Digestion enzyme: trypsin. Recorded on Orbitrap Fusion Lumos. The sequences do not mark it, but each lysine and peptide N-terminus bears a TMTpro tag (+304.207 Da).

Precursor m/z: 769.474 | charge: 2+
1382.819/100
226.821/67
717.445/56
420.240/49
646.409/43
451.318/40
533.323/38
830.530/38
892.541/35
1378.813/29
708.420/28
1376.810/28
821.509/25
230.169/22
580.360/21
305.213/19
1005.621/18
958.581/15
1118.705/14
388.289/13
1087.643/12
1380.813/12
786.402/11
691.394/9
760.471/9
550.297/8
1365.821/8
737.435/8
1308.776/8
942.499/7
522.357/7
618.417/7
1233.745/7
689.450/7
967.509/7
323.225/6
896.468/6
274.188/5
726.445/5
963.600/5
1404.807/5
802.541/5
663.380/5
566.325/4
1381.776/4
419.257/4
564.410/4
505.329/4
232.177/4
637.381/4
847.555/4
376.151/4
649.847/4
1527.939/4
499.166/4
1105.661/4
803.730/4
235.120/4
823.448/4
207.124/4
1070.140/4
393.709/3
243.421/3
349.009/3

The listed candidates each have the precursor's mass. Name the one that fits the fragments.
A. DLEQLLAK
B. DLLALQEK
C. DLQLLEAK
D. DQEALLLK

Candidate B. Matches among the b and y ions: 7 for A, 14 for B, 7 for C and 5 for D.

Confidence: high
Fragment annotation:
  305.213 cleaved tag
  420.240 b1
  451.318 y1
  505.329 a2
  533.323 b2
  580.360 y2
  618.417 a3
  646.409 b3
  689.450 a4
  691.394 y3-NH3
  708.420 y3
  717.445 b4
  760.471 p-H2O^2
  821.509 y4
  830.530 b5
  892.541 y5
  958.581 b6
  1005.621 y6
  1087.643 b7
  1118.705 y7